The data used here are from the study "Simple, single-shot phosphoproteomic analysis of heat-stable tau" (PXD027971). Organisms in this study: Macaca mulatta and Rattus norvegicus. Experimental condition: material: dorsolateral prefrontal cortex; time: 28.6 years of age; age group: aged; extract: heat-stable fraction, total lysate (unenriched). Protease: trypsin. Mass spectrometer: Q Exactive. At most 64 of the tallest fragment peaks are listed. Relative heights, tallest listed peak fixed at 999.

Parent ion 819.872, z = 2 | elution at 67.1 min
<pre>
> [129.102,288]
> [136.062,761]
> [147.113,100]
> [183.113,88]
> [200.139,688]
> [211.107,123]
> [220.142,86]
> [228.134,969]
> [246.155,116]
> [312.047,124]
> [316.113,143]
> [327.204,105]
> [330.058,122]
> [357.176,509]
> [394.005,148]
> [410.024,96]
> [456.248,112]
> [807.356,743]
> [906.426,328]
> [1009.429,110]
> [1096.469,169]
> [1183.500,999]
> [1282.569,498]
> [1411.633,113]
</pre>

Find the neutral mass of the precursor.
The neutral mass is 1637.729 Da, from (m/z − 1.00728) × 2.

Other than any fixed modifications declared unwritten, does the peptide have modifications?
No modification to report.

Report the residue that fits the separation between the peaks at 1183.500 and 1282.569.
Subtraction gives 99.069, which matches the residue mass of valine (V) (99.068).

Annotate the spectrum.
y2 +AR (246.155) | y9 (807.356) | y10 +V (906.426) | y11 +C (1009.429) | y12 +S (1096.469) | y13 +S (1183.500) | y14 +V (1282.569) | b2 +NL (228.134) | b3 +E (357.176) | b4 +V (456.248) | b2-NH3 (211.107) | a2 (200.139)

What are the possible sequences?
NLEVSSCVGSGGSSEAR, secure, 99%

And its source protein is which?
Tankyrase 1 binding protein 1 (TNKS1BP1, F7E0V9, Macaca mulatta), residues 1171 to 1187 (other genes whose proteins hold it: 1).

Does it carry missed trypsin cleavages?
No missed sites.